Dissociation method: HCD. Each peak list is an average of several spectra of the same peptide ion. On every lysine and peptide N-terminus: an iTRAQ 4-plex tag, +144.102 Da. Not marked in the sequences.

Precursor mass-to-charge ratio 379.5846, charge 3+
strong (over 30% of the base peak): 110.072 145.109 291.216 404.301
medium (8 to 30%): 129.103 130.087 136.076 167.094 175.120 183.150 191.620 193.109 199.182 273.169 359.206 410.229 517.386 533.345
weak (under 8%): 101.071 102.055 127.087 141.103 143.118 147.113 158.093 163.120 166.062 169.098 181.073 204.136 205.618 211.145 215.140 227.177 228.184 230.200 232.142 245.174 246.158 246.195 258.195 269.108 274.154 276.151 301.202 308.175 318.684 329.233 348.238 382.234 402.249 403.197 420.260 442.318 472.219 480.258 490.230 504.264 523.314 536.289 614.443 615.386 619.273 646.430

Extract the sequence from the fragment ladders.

The precursor, m/z 379.5846 with charge state 3+, has neutral mass 1135.732 Da.

Starting from water plus a proton (19.018), the y series reads from the C-terminus:
y1 291.216: +272.198 = K(+144.10)
y2 404.301: +113.085 = L/I
y3 517.386: +113.085 = L/I
y4 614.443: +97.057 = P
Between the last y ion and the whole peptide (MH+): 522.30 = an unread stretch

b ladder from the N-terminus, baseline proton = 1.007:
b1 273.169: +272.162 = Q with the terminal +144.10
b2 410.229: +137.060 = H
b3 523.314: +113.085 = L/I

For the matched peptide, QHLPLIK, the calculated mass is 1135.732 Da. Note that the steps do not separate L from I.

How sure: very strong
Ion assignments:
Q immonium	101.07
H immonium	110.07
cleaved tag	145.11
int. LP-CO	183.15
int. LI-CO	199.18
b2^2	205.62
int. LP	211.15
int. LI	227.18
a1	245.17
b1	273.17
y1	291.22
a2	382.23
y2	404.30
b2	410.23
y3	517.39
b3	523.31
y4	614.44